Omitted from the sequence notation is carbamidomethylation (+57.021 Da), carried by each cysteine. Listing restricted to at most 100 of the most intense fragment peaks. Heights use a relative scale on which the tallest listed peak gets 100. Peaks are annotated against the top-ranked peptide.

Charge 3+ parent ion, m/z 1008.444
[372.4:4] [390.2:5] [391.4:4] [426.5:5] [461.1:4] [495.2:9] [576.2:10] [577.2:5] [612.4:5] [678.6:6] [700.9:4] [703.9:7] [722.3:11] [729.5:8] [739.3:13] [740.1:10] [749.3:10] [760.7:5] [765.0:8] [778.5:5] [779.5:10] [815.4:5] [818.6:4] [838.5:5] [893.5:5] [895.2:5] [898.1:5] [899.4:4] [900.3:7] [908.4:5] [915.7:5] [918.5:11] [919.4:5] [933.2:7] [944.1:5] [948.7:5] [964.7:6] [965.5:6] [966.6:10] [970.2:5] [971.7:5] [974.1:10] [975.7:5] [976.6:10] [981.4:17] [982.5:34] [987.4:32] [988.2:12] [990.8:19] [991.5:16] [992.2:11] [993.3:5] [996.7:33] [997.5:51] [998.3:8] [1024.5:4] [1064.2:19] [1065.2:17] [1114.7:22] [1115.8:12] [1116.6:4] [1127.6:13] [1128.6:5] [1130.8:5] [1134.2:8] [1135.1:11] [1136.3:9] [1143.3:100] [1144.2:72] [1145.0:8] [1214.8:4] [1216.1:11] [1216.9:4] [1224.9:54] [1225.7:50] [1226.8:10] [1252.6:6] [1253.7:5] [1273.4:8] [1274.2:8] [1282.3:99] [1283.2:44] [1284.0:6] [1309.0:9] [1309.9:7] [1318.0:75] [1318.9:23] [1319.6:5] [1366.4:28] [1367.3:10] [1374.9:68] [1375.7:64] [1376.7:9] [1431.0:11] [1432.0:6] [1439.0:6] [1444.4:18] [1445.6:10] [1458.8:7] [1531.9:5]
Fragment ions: 1127.6: y10 | 729.5: y13 2+ | 765.0: y14 2+ | 838.5: y15 2+ | 918.5: y16 2+ | 982.5: y17 2+ | 1064.2: y18 2+ | 1114.7: y19 2+ | 1143.3: y20 2+ | 1224.9: y21 2+ | 1282.3: y22 2+ | 1318.0: y23 2+ | 1374.9: y24 2+ | 390.2: b3 | 461.1: b4 | 576.2: b5 | 739.3: b6 | 1134.2: y20-H2O 2+ | 722.3: b6-NH3 | 577.2: b5 isotope | 1128.6: y10 isotope
Best candidate: M(ox)QNADYGTYQCFATNDYGTSLSKPFK
How sure: very strong, 99%
Monoisotopic mass: 3022.3113 Da | Matched intensity: 38% | Order taken from the database: M1-Q2, T14-D16, Y17-K26

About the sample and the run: The sample is from Magallana gigas. The protease used was trypsin. Fragments were measured at unit resolution, so match them within 0.5 m/z.